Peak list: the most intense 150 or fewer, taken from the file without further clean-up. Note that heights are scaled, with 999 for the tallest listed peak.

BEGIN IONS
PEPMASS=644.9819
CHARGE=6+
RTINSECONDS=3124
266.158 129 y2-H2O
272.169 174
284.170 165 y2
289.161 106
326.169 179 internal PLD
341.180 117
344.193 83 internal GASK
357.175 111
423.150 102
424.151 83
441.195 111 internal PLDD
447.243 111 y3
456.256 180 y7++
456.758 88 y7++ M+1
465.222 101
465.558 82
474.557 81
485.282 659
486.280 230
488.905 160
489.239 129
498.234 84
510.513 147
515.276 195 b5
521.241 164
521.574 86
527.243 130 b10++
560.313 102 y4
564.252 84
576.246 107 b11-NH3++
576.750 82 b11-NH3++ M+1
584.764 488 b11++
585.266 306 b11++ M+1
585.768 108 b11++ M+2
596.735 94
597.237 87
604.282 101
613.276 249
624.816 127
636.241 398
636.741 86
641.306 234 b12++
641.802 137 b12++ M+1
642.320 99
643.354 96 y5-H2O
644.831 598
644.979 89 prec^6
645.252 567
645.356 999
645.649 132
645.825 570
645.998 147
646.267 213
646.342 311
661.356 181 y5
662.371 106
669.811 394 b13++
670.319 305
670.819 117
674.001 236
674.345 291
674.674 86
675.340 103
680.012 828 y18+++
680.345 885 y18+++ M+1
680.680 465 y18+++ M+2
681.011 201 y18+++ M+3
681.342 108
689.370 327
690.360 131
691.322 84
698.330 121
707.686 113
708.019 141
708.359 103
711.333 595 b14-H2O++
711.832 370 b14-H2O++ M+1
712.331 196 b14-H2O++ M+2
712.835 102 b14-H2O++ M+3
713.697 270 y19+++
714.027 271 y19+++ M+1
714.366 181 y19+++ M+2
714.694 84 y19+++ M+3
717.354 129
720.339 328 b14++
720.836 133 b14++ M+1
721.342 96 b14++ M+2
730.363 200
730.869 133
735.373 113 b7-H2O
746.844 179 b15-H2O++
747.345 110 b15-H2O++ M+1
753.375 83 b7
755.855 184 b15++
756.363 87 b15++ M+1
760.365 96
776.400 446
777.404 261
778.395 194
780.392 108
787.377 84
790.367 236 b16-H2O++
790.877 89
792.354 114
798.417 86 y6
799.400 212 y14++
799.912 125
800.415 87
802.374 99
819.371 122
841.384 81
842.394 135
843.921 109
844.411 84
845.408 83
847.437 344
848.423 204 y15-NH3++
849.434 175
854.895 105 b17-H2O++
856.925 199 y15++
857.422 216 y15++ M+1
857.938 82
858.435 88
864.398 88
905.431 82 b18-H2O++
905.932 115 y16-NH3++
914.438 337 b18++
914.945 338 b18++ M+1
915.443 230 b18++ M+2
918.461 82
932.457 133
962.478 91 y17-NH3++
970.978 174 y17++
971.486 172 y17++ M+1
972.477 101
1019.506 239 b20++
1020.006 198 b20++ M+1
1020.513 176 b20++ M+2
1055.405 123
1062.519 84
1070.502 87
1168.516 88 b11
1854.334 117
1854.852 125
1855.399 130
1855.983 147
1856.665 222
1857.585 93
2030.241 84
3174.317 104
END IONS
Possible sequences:
  KAVTDTHENGDLGTASETPLDDGASKLDDLHTLYHK (confident)
Mods: none
Chemical formula: C164H258N46O62
Precursor error: +0.7 ppm
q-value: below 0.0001
From protein: Golgi-associated PDZ and coiled-coil motif-containing protein (GOPC, Q9HD26)
Measured neutral mass: 3863.848 Da
Residues whose order the peaks leave open: K1-D5, T6-H7, E8-G10, S16-E17, G23-D29, H35-K36

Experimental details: Species sampled: Homo sapiens. Sample details: strain: HEK293; material: cell lysate; extract: GFP-Trap affinity pull-down. Digestion enzyme: trypsin. For these measurements the instrument was Q Exactive HF-X and fragmentation was done by HCD.